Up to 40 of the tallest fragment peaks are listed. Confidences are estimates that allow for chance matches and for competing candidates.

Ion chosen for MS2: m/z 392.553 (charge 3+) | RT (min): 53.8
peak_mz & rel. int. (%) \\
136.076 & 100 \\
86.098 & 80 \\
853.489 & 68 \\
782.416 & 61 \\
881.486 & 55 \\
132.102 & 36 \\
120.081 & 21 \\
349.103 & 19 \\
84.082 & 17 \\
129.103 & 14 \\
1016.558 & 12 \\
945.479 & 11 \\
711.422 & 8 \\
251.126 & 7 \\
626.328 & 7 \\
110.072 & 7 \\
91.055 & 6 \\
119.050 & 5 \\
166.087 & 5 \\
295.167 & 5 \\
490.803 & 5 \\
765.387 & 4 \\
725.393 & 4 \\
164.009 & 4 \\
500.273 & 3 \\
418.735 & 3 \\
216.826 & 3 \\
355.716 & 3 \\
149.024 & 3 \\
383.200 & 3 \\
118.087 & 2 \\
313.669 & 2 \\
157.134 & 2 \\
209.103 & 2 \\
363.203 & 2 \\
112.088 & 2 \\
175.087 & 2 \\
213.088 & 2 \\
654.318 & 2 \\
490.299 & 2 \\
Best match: KERPDVGVYI
Certainty: high
PTMs: none; Theoretical neutral mass: 1174.6346 Da; Explained intensity: 75%; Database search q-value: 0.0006; Protein: Kinesin-like protein KIF3A (KIF3A, Q9Y496); Protein's organism: Homo sapiens; Neutral mass: 1174.637 Da; Order taken from the database: K1-D5
Peak labels: 84.082 (Imm-K-NH3) | 86.098 (Imm-L/I) | 112.088 (Imm-R-NH3) | 132.102 (y1+) | 136.076 (Imm-Y) | 213.088 (internal-PD) | 295.167 (y2+) | 313.669 (b5++) | 363.203 (b6++) | 383.200 (b7-NH3++) | 626.328 (b5+) | 725.393 (b6+) | 765.387 (b7-NH3+) | 782.416 (b7+) | 853.489 (a8+) | 881.486 (b8+)

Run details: The sample was prepared from Homo sapiens. Conditions of this sample: extract: MHC class I immunoprecipitated peptides. The spectra come from peptides that were not subjected to protease digestion. Instrument | orbitrap.